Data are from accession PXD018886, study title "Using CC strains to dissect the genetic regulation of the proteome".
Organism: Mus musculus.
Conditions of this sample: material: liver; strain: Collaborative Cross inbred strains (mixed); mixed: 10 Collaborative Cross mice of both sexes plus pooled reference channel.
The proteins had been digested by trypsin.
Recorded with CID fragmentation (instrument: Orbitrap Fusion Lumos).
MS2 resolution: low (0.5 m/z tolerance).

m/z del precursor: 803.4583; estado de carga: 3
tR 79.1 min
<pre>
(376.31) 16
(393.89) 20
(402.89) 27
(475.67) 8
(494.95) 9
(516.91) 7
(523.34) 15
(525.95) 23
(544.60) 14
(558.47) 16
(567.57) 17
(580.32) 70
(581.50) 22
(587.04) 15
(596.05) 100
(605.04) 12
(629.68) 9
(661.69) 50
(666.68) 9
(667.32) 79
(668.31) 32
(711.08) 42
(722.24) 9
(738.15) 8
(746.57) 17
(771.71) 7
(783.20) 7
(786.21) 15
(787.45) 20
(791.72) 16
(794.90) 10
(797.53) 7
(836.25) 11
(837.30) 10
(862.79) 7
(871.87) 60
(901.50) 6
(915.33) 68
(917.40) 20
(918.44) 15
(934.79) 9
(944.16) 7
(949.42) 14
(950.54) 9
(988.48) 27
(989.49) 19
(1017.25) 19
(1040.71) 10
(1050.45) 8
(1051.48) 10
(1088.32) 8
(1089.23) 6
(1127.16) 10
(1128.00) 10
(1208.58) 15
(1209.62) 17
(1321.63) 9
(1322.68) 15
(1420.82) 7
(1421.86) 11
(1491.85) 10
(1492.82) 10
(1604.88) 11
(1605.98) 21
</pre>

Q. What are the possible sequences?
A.
  [TMT6plex]-VTYENLTTGIVAIHSGFK[TMT6plex], 99%

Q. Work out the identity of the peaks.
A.
- b9-H2O²⁺, 596.05
- y4, 667.32
- y3, 580.32
- b15²⁺, 915.33
- b14²⁺, 871.87
- b10²⁺, 661.69
- b11²⁺, 711.08
- y4 isotope, 668.31
- y7, 988.48
- y5²⁺, 402.89
- y3 isotope, 581.50
- y6, 917.40
- y13²⁺ or y5-NH3, 787.45
- b17²⁺, 1017.25
- y7 isotope, 989.49
- b12²⁺, 746.57
- y1, 376.31
- y6 isotope, 918.44
- y2, 523.34
- b9, 1208.58
- b6, 949.42
- b9²⁺, 605.04
- b13, 1604.88
- b5, 836.25
- b12, 1491.85
- b12 isotope, 1492.82
- y17²⁺, 1040.71
- b6 isotope, 950.54
- y7²⁺, 494.95
- y10²⁺, 629.68
- b10, 1321.63
- b4, 722.24
- b7, 1050.45
- b11, 1420.82
- precursor-H2O³⁺, 797.53

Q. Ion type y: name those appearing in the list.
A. y1, y2, y3, y4, y5, y6, y7, y10 and y17.

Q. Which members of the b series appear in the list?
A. b4, b5, b6, b7, b9, b10, b11, b12, b13, b14, b15 and b17.

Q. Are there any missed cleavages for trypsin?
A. None were missed.

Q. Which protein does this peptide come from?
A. 2-methoxy-6-polyprenyl-1,4-benzoquinol methylase, mitochondrial (Coq5, Q9CXI0), residues 309 to 326.